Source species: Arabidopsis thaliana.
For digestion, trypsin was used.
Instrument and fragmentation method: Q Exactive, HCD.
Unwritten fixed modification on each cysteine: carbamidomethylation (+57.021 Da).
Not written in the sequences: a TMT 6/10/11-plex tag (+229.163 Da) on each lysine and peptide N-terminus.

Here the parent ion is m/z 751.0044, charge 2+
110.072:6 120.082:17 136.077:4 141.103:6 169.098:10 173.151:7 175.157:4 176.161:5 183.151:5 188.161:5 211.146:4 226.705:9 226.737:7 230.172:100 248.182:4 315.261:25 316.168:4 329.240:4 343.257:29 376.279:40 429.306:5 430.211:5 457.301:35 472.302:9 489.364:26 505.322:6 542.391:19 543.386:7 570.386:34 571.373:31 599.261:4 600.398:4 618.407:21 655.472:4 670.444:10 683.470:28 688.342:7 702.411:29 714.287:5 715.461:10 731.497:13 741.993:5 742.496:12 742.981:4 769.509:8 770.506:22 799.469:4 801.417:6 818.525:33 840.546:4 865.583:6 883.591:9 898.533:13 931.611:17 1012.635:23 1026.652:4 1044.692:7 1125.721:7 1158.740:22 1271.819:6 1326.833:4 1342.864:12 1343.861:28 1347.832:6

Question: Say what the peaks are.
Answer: 376.279 y1 +K; 489.364 y2 +L; 618.407 y3 +E; 731.497 y4 +L; 818.525 y5 +S; 931.611 y6 +L; 1044.692 y7 +L; 1158.740 y8 +N; 343.257 b1 +I; 457.301 b2 +N; 570.386 b3 +L; 683.470 b4 +L; 770.506 b5 +S; 883.591 b6 +L; 1012.635 b7 +E; 1125.721 b8 +L; 600.398 y3-18; 865.583 b6-18; 315.261 a1; 429.306 a2; 542.391 a3; 655.472 a4; 741.993 precursor-18^2; 230.172 tag ion; 543.386 a3 13C

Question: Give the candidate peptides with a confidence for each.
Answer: INLLSLELK
Posterior probability: 99%

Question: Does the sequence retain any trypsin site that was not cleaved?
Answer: No.